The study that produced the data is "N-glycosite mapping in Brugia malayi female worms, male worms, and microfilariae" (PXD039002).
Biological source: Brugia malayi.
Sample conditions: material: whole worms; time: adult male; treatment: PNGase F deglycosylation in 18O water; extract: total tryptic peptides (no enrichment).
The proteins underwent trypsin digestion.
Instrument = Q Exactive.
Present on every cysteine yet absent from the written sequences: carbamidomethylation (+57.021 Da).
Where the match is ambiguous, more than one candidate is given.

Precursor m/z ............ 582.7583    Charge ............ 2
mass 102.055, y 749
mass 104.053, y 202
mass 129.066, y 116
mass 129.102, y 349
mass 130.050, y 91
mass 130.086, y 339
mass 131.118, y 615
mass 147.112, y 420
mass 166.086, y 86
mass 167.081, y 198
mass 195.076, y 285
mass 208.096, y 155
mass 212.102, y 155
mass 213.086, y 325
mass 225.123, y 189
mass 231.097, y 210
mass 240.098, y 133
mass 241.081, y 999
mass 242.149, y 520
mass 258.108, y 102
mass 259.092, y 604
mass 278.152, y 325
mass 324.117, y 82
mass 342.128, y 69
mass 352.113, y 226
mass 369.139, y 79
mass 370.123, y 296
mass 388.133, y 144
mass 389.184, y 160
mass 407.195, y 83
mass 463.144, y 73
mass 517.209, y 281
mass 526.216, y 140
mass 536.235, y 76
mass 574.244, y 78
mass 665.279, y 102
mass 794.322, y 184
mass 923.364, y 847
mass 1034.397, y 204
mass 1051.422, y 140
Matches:
#1 IQEEEEEMK (0.99)
PTMs: none; Elemental formula: C47H77N11O21S; Explained intensity: 76%; Bonds covered: 8 of 8; Measured neutral mass: 1163.502 Da; Residues whose order the peaks leave open: none
Annotated peaks: 102.055 Imm-E, 104.053 Imm-M, 129.102 y1-18, 130.086 y1-17, 147.112 y1, 225.123 b2-17, 231.097 int EE-28, 240.098 int QE-18, 241.081 int EE-18, 242.149 b2, 258.108 int QE, 259.092 int EE, 278.152 y2, 370.123 int EEE-18, 388.133 int EEE, 389.184 y3-18, 407.195 y3, 517.209 y8-18^2, 526.216 y8^2, 536.235 y4, 574.244 precursor-17^2, 665.279 y5, 794.322 y6, 923.364 y7, 1034.397 y8-17, 1051.422 y8